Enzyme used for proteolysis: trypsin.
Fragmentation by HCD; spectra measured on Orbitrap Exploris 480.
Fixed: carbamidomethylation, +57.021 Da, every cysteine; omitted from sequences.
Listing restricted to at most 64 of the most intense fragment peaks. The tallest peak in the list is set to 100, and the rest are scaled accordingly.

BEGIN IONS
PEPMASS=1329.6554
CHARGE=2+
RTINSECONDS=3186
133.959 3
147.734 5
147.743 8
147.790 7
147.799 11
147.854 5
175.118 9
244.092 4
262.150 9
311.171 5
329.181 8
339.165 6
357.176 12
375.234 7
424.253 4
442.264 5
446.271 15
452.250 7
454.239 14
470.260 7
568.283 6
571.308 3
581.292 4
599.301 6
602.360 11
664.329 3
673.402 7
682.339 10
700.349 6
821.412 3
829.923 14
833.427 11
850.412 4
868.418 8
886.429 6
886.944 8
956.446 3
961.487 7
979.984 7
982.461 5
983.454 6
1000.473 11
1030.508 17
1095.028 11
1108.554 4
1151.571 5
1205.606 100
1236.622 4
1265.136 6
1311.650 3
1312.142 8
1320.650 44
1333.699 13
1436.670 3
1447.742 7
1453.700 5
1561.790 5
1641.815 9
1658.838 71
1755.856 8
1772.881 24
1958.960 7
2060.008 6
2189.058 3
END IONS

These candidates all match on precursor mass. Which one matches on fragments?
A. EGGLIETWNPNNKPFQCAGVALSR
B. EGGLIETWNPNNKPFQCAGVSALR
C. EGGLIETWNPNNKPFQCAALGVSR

A; EGGLIETWNPNNKPFQCAGVALSR.

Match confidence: almost certain
Matched peaks:
* 175.118 = y1
* 244.092 = b3
* 262.150 = y2
* 329.181 = a4
* 339.165 = b4-H2O
* 357.176 = b4
* 375.234 = y3
* 442.264 = a5
* 446.271 = y4
* 452.250 = b5-H2O
* 454.239 = PNNK internal
* 470.260 = b5
* 571.308 = a6
* 581.292 = b6-H2O
* 599.301 = b6
* 602.360 = y6
* 673.402 = y7
* 682.339 = b7-H2O
* 700.349 = b7
* 821.412 = y15-NH3(2+)
* 829.923 = y15(2+)
* 833.427 = y8
* 868.418 = b8-H2O
* 886.429 = b8
* 886.944 = y16(2+)
* 961.487 = y9
* 979.984 = y17(2+)
* 982.461 = b9-H2O
* 1000.473 = b9
* 1030.508 = y18(2+)
* 1095.028 = y19(2+)
* 1108.554 = y10
* 1151.571 = y20(2+)
* 1205.606 = y11
* 1236.622 = y22(2+)
* 1265.136 = y23(2+)
* 1320.650 = precursor-H2O(2+)
* 1333.699 = y12
* 1436.670 = b13-NH3
* 1447.742 = y13
* 1453.700 = b13
* 1561.790 = y14
* 1641.815 = y15-NH3
* 1658.838 = y15
* 1755.856 = y16-NH3
* 1772.881 = y16
* 1958.960 = y17
* 2060.008 = y18
* 2189.058 = y19